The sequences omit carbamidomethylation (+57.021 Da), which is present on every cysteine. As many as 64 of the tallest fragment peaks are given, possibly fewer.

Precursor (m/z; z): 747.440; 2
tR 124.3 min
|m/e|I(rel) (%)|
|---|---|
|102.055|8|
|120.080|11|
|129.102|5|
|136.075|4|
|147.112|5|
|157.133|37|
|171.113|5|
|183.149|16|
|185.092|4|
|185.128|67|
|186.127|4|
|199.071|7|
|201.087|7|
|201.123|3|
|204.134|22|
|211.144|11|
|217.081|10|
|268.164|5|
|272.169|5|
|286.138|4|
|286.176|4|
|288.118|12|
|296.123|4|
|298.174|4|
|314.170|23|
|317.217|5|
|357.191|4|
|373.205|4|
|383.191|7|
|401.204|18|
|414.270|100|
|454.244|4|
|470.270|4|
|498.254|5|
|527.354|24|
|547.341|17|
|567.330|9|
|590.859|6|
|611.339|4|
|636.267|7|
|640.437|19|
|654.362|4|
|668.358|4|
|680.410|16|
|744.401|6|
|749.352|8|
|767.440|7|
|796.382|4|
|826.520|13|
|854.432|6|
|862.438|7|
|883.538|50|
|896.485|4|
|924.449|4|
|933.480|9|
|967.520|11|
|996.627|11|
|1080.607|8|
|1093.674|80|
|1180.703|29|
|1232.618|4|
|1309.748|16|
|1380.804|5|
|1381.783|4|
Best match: LAESPIGWLLPLGK - 99%
Mods: none
Monoisotopic mass: 1492.8654 Da
Intensity explained: 86%
Bonds covered: 12 of 13
Precursor neutral mass: 1492.865 Da
Order taken from the database: L1-A2
Labelled peaks: 147.112 = y1+, 204.134 = y2+, 317.217 = y3+, 414.270 = y4+, 527.354 = y5+, 640.437 = y6+, 826.520 = y7+, 883.538 = y8+, 996.627 = y9+, 1093.674 = y10+, 547.341 = y10++, 1180.703 = y11+, 590.859 = y11++, 1309.748 = y12+, 185.128 = b2+, 314.170 = b3+, 401.204 = b4+, 498.254 = b5+, 611.339 = b6+, 668.358 = b7+, 854.432 = b8+, 967.520 = b9+, 1080.607 = b10+, 129.102 = y1-H2O+, 383.191 = b4-H2O+, 157.133 = a2+, 286.176 = a3+, 373.205 = a4+, 183.149 = int(PI-CO), 185.092 = int(SP), 199.071 = int(ES-H2O), 201.087 = int(AE), 211.144 = int(PI), 217.081 = int(ES), 268.164 = int(PIG), 288.118 = int(AES), 298.174 = int(SPI), 357.191 = int(IGW), 454.244 = int(PIGW), 567.330 = int(PIGWL), 680.410 = int(PIGWLL), 102.055 = immonium E
Likely also present: VADVEPNAIVGEIAILCDVSR, 3+, precursor 747.39. Ions: 171.113 = b2+, 286.138 = b3+, 796.382 = b8+, 862.438 = y7+, 933.480 = y8+

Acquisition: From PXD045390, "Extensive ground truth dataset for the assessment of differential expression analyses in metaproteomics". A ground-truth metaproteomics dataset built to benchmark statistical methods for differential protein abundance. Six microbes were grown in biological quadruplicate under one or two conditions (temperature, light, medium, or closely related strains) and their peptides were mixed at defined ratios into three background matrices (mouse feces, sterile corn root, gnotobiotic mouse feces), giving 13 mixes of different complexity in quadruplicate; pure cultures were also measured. The digesting enzyme was trypsin. The mass spectrometer used was Orbitrap Exploris 480, with HCD as the fragmentation method.